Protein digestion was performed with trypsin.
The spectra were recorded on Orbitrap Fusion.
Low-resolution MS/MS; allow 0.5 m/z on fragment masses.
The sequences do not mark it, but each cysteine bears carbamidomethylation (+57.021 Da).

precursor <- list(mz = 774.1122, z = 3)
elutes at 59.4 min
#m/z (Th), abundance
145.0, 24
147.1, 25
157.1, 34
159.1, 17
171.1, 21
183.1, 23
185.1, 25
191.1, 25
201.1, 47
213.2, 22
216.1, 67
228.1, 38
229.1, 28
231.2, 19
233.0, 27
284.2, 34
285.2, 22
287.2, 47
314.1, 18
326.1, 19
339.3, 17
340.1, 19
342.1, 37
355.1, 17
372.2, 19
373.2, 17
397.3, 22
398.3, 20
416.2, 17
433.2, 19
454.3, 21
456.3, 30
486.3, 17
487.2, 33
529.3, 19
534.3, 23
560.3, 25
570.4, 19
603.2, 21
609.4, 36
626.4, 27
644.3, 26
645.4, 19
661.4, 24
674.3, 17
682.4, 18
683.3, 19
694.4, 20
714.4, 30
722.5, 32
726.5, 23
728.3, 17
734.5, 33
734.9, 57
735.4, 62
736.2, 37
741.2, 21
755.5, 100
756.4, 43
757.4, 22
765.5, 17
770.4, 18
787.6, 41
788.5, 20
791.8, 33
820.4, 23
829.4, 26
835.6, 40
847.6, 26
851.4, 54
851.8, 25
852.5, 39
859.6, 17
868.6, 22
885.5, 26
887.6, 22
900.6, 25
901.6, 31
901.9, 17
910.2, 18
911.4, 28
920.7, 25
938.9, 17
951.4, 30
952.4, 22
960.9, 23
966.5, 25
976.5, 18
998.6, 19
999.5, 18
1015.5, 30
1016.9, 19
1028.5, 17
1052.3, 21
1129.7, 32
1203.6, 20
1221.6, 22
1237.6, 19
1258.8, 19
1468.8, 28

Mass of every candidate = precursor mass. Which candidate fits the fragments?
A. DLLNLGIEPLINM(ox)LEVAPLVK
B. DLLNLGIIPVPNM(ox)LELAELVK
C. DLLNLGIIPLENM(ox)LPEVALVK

C
In terms of matched b and y ions, the counts are 13 for A, 10 for B and 17 for C.

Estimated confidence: very strong
Peak annotations: y1 = 147.1, a2 = 201.1, y2-H2O = 228.1, b3 = 342.1, b4 = 456.3, y5 = 529.3, b6 = 626.4, y13++ = 734.9, y7 = 755.5, y7 13C = 756.4, y14++ = 791.8, y8 = 868.6, y9-NH3 = 998.6, y9 = 1015.5, y10 = 1129.7, y11 = 1258.8, y13 = 1468.8